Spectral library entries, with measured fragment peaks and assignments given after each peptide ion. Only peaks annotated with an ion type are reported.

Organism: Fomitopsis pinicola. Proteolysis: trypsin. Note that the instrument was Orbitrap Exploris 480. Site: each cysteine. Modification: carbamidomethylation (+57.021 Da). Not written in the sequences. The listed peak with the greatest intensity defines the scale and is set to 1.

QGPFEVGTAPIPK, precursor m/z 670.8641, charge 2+
<peaks>
244.17   1.00 <y2>
683.41   0.39 <y7>
782.48   0.31 <y8>
266.11   0.31 <b3-NH3>
454.30   0.19 <y4>
911.52   0.18 <y9>
374.17   0.17 <internal PFE>
217.13   0.17 <internal PF-CO>
1079.55   0.16 <b11-H2O>
542.22   0.14 <b5-NH3>
226.15   0.14 <y2-H2O>
147.11   0.13 <y1>
413.18   0.13 <b4-NH3>
869.42   0.12 <b9-H2O>
129.10   0.11 <y1-H2O>
245.13   0.08 <internal PF>
661.86   0.08 <parent-H2O^2+>
1058.59   0.07 <y10>
1155.64   0.07 <y11>
168.08   0.06 <b2-H2O>
525.34   0.06 <y5>
186.09   0.06 <b2>
578.33   0.04 <y11^2+>
541.24   0.04 <b5-H2O>
641.30   0.04 <b6-NH3>
626.39   0.04 <y6>
966.47   0.04 <b10-H2O>
798.38   0.04 <b8-H2O>
283.14   0.04 <b3>
158.09   0.04 <a2>
893.51   0.04 <y9-H2O>
327.17   0.03 <internal GTAP>
640.31   0.03 <b6-H2O>
1212.67   0.03 <y12>
155.08   0.03 <internal GP>
120.08   0.03 <F immonium>
302.15   0.03 <internal GPF>
473.24   0.03 <internal PFEV>
887.42   0.03 <b9>
130.09   0.02 <y1-NH3>
169.06   0.02 <b2-NH3>
412.20   0.02 <b4-H2O>
277.12   0.02 <internal FE>
431.19   0.02 <internal GPFE>
559.26   0.02 <b5>
</peaks>
Probability: 0.99

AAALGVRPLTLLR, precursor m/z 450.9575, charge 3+
<peaks>
512.83   1.00 <y9^2+>
604.90   0.76 <y11^2+>
143.08   0.65 <b2>
175.12   0.43 <y1>
569.38   0.42 <y10^2+>
214.12   0.39 <b3>
712.47   0.31 <y6>
640.43   0.21 <y12^2+>
</peaks>
Probability: 0.99

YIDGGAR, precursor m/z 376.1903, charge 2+
<peaks>
136.08   1.00 <Y immonium>
175.12   0.57 <y1>
475.22   0.33 <y5>
249.16   0.31 <a2>
588.31   0.17 <y6>
360.20   0.15 <y4>
158.09   0.09 <y1-NH3>
157.11   0.06 <y1-H2O>
246.16   0.03 <y2>
</peaks>
Probability: 0.95